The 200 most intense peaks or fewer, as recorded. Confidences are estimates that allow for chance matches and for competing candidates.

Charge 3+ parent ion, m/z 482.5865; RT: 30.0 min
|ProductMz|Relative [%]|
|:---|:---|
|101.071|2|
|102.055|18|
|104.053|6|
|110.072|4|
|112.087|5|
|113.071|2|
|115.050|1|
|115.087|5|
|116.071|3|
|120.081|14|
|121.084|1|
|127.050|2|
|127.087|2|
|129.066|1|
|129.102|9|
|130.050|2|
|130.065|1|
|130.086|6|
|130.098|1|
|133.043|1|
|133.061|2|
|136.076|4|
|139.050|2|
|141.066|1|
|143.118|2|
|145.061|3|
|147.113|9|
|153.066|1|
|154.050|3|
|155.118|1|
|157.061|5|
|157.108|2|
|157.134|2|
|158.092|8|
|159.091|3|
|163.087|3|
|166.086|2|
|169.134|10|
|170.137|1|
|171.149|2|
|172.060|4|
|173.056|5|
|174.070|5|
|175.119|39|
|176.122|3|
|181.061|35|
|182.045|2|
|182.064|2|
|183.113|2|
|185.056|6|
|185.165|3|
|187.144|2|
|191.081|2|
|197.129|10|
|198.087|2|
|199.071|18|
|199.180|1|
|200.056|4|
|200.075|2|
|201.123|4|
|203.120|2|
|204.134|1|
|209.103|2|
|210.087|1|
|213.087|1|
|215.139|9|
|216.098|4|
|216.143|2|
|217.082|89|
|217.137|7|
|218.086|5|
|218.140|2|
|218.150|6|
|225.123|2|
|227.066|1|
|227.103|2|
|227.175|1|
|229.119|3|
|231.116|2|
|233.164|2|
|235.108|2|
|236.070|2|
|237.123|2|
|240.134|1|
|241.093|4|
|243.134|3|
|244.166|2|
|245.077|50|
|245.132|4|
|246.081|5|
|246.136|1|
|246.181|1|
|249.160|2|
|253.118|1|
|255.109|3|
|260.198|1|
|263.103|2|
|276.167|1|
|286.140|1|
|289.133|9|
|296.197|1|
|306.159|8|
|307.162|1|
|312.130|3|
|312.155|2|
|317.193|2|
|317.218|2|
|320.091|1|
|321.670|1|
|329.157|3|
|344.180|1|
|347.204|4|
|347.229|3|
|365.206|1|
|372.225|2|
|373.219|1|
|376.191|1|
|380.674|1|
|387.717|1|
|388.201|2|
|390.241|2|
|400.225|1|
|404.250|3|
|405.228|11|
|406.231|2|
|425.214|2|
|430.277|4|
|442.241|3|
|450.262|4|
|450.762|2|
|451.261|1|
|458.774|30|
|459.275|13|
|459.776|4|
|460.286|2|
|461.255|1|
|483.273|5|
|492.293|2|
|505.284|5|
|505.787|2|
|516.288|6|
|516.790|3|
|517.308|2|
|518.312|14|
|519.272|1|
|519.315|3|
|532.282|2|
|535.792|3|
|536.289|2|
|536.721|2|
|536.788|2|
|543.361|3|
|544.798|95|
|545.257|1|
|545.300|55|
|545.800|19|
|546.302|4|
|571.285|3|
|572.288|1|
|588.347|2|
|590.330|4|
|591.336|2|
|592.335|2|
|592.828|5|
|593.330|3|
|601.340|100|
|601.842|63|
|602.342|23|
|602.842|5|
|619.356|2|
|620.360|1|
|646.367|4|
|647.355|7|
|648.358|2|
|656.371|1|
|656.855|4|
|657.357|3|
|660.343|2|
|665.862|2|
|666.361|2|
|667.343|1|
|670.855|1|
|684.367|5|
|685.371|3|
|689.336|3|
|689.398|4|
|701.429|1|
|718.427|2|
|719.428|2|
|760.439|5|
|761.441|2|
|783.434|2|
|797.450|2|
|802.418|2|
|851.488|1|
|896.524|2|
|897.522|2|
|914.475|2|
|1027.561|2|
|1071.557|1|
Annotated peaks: 175.119 y1 +R | 306.159 y2 +M | 405.228 y3 +V | 203.120 y3++ | 518.312 y4 +I | 647.355 y5 +E | 760.439 y6 +L | 458.774 y7++ +R | 516.288 y8++ +D | 544.798 y9++ +G | 601.340 y10++ +L | 665.862 y11++ +E | 245.077 b2 +DE | 157.108 y1-H2O | 158.092 y1-NH3 | 289.133 y2-NH3 | 388.201 y3-NH3 | 450.262 y7-NH3++ | 1071.557 y9-NH3 | 535.792 y9-H2O++ | 592.335 y10-H2O++ | 592.828 y10-NH3++ | 656.855 y11-H2O++ | 227.066 b2-H2O | 217.082 a2 | 145.061 GD-CO internal | 173.056 GD internal | 215.139 EL-CO internal | 225.123 EL-H2O internal | 231.116 VM internal | 243.134 EL internal | 286.140 LGD internal | 329.157 GDR internal | 442.241 LGDR internal | 102.055 E immonium | 104.053 M immonium | 112.087 R-NH3 immonium | 176.122 y1 M+1 | 216.143 EL-CO internal M+1 | 218.086 a2 M+1 | 246.081 b2 M+1 | 307.162 y2 M+1 | 406.231 y3 M+1 | 450.762 y7-NH3++ M+1 | 451.261 y7-NH3++ M+2 | 459.275 y7++ M+1 | 459.776 y7++ M+2 | 516.790 y8++ M+1 | 519.315 y4 M+1 | 536.289 y9-H2O++ M+1 | 536.788 y9-H2O++ M+2 | 545.300 y9++ M+1 | 545.800 y9++ M+2 | 546.302 y9++ M+3 | 593.330 y10-NH3++ M+1 | 601.842 y10++ M+1 | 602.342 y10++ M+2 | 602.842 y10++ M+3 | 648.358 y5 M+1 | 657.357 y11-H2O++ M+1 | 666.361 y11++ M+1 | 761.441 y6 M+1
Suggested sequence: DELGDRLEIVMR (high)
Modifications: none
Theoretical neutral mass: 1444.7344 Da
Precursor mass error: +2.2 ppm
Bond coverage: 11 of 11
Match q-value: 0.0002
Neutral mass: 1444.738 Da
Residues whose order the peaks leave open: none

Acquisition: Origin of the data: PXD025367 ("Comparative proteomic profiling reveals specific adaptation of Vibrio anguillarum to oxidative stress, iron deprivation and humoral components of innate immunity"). Sample: Vibrio anguillarum. Digestion protease: trypsin. Mass spectrometer: Q Exactive. Fragmentation method: HCD.